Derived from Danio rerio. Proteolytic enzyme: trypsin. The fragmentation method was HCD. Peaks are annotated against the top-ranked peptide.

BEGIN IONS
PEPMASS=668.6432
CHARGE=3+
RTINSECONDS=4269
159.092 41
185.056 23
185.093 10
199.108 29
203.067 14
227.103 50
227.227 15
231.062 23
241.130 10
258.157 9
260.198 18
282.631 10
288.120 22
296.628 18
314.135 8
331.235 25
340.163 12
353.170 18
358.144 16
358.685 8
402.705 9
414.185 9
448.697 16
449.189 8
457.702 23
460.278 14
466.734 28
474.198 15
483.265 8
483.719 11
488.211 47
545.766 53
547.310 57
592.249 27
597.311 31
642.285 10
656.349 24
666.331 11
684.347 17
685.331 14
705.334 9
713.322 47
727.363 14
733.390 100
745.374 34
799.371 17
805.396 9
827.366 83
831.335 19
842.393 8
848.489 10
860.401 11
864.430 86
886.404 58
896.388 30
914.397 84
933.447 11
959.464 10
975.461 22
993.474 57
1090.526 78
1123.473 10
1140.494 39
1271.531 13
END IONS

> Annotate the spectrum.
  260.20 y(2)
  331.24 y(3)
  460.28 y(4)
  547.31 y(5)
  733.39 y(6)
  864.43 y(7)
  993.47 y(8)
  1090.53 y(9)
  545.77 y(9)^2
  231.06 b(2)
  488.21 b(4)
  642.29 b(6)
  713.32 b(7)
  827.37 b(8)
  414.19 b(8)^2
  914.40 b(9)
  457.70 b(9)^2
  1140.49 b(11)
  1271.53 b(12)
  358.69 y(6)-NH3^2
  975.46 y(8)-H2O
  896.39 b(9)-H2O
  448.70 b(9)-H2O^2
  449.19 b(9)-NH3^2
  1123.47 b(11)-NH3
  203.07 a(2)
  685.33 a(7)
  799.37 a(8)
  886.40 a(9)
  185.09 internal SP
  199.11 internal PE-CO
  227.10 internal PE
  258.16 internal TR
  288.12 internal SEA
  314.14 internal SPE
  340.16 internal PGAN
  358.14 internal PEM
  474.20 internal WSEA
  159.09 imm W

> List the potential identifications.
DDTRPGANSPEMWSEAIK, probability 99%

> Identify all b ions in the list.
b2, b4, b6, b7, b8, b9, b11 and b12.

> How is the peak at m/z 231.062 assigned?
Peak m/z 231.062 -> b(2): the first 2 residues (DD), charge 1+.

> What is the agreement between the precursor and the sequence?
Theoretical m/z = 668.6424, thus error = +1.2 ppm.

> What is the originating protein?
ATP-dependent RNA helicase (ddx1, F1R2L8), residues 473 to 490.